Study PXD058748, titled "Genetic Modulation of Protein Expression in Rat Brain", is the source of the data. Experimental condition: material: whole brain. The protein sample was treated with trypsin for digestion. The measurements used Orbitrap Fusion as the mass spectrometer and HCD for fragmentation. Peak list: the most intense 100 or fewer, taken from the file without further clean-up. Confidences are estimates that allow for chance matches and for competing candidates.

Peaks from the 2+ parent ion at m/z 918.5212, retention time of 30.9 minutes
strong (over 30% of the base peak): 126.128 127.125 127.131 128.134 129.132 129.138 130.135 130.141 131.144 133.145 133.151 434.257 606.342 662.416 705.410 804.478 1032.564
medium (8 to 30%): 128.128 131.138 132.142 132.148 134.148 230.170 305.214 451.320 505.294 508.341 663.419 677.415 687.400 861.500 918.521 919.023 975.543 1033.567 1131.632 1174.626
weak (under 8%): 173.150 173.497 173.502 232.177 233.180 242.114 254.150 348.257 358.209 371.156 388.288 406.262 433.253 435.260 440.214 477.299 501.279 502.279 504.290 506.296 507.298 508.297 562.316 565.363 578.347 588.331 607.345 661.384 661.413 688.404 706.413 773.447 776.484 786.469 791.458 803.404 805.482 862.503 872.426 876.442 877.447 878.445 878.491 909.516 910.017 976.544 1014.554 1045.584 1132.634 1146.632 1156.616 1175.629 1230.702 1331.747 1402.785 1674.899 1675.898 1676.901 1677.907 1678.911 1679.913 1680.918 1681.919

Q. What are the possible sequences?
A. (+304.21)-EATVVGPSEPGGK(+304.21) - 99%

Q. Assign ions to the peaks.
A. 451.320 [y1 +K(+304.21)]; 508.341 [y2 +G]; 565.363 [y3 +G]; 662.416 [y4 +P]; 791.458 [y5 +E]; 878.491 [y6 +S]; 975.543 [y7 +P]; 1032.564 [y8 +G]; 1131.632 [y9 +V]; 1230.702 [y10 +V]; 1331.747 [y11 +T]; 1402.785 [y12 +A]; 434.257 [b1 +(+304.21)-E]; 505.294 [b2 +A]; 606.342 [b3 +T]; 705.410 [b4 +V]; 804.478 [b5 +V]; 861.500 [b6 +G]; 1045.584 [b8 +PS]; 1174.626 [b9 +E]; 773.447 [y5-H2O]; 1014.554 [y8-H2O]; 588.331 [b3-H2O]; 687.400 [b4-H2O]; 786.469 [b5-H2O]; 1156.616 [b9-H2O]; 406.262 [a1]; 477.299 [a2]; 578.347 [a3]; 677.415 [a4]; 776.484 [a5]; 1146.632 [a9]; 909.516 [precursor-H2O 2+]; 918.521 [precursor 2+]; 242.114 [int GPS]; 254.150 [int VGP]; 371.156 [int GPSE]; 305.214 [cleaved tag]; 126.128 [tag reporter]; 127.125 [tag reporter]; 127.131 [tag reporter]; 128.128 [tag reporter]; 128.134 [tag reporter]; 129.132 [tag reporter]; 129.138 [tag reporter]; 130.135 [tag reporter]; 130.141 [tag reporter]; 131.138 [tag reporter]; 131.144 [tag reporter]; 132.142 [tag reporter]; 132.148 [tag reporter]; 133.145 [tag reporter]; 133.151 [tag reporter]; 134.148 [tag reporter]; 435.260 [b1 iso1]; 506.296 [b2 iso1]; 607.345 [b3 iso1]; 663.419 [y4 iso1]; 688.404 [b4-H2O iso1]; 706.413 [b4 iso1]; 805.482 [b5 iso1]; 862.503 [b6 iso1]; 910.017 [precursor-H2O 2+ iso1]; 919.023 [precursor 2+ iso1]; 976.544 [y7 iso1]; 1033.567 [y8 iso1]; 1132.634 [y9 iso1]; 1175.629 [b9 iso1]